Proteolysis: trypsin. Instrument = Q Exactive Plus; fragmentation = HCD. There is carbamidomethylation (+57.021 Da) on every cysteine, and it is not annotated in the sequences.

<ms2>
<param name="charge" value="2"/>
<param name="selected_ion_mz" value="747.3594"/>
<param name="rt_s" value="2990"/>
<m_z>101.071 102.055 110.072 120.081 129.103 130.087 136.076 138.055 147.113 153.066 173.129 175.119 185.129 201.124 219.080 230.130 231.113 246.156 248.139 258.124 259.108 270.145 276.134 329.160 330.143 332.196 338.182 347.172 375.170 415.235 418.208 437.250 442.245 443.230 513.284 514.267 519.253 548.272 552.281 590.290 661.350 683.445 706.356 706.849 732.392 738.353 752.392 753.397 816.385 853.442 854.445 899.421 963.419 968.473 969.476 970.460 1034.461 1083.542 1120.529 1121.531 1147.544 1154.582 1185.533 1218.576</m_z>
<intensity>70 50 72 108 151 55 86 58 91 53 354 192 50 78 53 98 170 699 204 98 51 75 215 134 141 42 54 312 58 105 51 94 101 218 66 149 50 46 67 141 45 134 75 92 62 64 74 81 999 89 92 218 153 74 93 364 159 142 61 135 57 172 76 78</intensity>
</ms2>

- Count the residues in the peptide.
  14 residues.

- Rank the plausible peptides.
  - QFALAM[Oxidation]PEATGDAR (prob. 0.99)

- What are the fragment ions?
  101.071 [a1] | 102.055 [imm(E)] | 120.081 [imm(F)] | 175.119 [y1] | 185.129 [int. AL] | 219.080 [int. AM[Oxidation]] | 246.156 [y2] | 248.139 [a2] | 258.124 [b2-H2O] | 259.108 [b2-NH3] | 276.134 [b2] | 329.160 [b3-H2O] | 330.143 [b3-NH3] | 332.196 [int. FAL] | 347.172 [b3] | 418.208 [y4] | 442.245 [b4-H2O] | 443.230 [b4-NH3] | 513.284 [b5-H2O] | 514.267 [b5-NH3] | 519.253 [y5] | 590.290 [y6] | 738.353 [precursor-H2O++] | 816.385 [y8] | 899.421 [y9-CH4SO] | 963.419 [y9] | 970.460 [y10-CH4SO] | 1034.461 [y10] | 1083.542 [y11-CH4SO] | 1147.544 [y11] | 1154.582 [y12-CH4SO] | 1218.576 [y12]

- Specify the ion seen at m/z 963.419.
  m/z 963.419: y9, the last 9 residues (MPEATGDAR), charge 1+.

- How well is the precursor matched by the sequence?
  The theoretical m/z is 747.3563, which gives an error of +4.2 ppm.

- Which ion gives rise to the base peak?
  Peak at m/z 816.385, assigned y8: the last 8 residues (PEATGDAR), charge 1+.

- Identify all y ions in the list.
  y1, y2, y4, y5, y6, y8, y9, y10, y11 and y12.